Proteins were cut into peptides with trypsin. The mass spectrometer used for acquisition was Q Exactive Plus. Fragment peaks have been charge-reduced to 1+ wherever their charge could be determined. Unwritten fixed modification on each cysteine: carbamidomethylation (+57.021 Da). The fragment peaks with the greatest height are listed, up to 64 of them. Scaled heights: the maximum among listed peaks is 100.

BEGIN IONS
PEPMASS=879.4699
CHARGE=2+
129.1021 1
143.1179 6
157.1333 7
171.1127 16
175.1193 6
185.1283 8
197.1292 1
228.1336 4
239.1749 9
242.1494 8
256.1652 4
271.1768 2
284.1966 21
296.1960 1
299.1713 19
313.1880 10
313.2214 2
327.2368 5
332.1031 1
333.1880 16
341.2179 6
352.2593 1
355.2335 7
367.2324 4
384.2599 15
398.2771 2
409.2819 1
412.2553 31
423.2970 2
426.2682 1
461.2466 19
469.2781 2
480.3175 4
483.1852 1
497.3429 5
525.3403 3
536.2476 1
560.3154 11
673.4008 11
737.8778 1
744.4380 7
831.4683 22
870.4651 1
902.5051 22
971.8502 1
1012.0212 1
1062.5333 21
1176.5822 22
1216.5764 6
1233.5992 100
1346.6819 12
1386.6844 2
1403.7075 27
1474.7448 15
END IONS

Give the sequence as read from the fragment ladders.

From precursor m/z 879.4699 and charge 2+, the neutral mass comes to 1756.925 Da.

y series, C-terminal residue first, counted from water plus a proton (19.018):
y1 175.1193: +156.1015 = R
y3 333.1880: +158.0687 = a gap that may be A + S, or G + T (this step gives no order)
y4 461.2466: +128.0586 = Q
y5 560.3154: +99.0688 = V
y6 673.4008: +113.0854 = L/I
y7 744.4380: +71.0372 = A
y8 831.4683: +87.0303 = S
y9 902.5051: +71.0368 = A
y10 1062.5333: +160.0282 = C(+57.02)
y11 1176.5822: +114.0489 = N
y12 1233.5992: +57.0170 = G
y13 1346.6819: +113.0827 = L/I
y14 1403.7075: +57.0256 = G
y15 1474.7448: +71.0373 = A
What is left from the last y ion to MH+: 283.19 = a stretch of undetermined residues

Beginning at a proton (1.007), read the b ions from the N-terminus:
b2 171.1127: +170.1054 = a gap that may be A + V, or G + L/I (this step gives no order)
b3 284.1966: +113.0839 = L/I
b4 355.2335: +71.0369 = A
b5 412.2553: +57.0218 = G
b6 525.3403: +113.0850 = L/I

So far the sequence reads {170.1054}LAGLGNCASALVQ{158.0687}R, with masses in place of the unread parts. Read L as L or I.

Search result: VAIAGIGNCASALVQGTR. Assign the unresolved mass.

170.1054 Da is VA, whose residues add up to 170.106.
158.0687 Da is GT, whose residues add up to 158.069.
Calculated mass 1756.925 Da; observed 1756.925 Da.

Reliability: 99%
What each peak is: 143.1179 a2, 157.1333 internal AI-CO, 171.1127 b2, 175.1193 y1, 185.1283 internal AI, 228.1336 internal VQ, 242.1494 internal IAG, 256.1652 internal AIA, 284.1966 b3, 299.1713 internal AGIG, 313.1880 internal AIAG, 327.2368 a4, 332.1031 internal GNC, 333.1880 y3, 341.2179 internal LVQ, 355.2335 b4, 384.2599 a5, 412.2553 b5, 461.2466 y4, 497.3429 a6, 525.3403 b6, 560.3154 y5, 673.4008 y6, 737.8778 y15²⁺, 744.4380 y7, 831.4683 y8, 870.4651 p-H2O²⁺, 902.5051 y9, 1062.5333 y10, 1176.5822 y11, 1216.5764 y12-NH3, 1233.5992 y12, 1346.6819 y13, 1386.6844 y14-NH3, 1403.7075 y14, 1474.7448 y15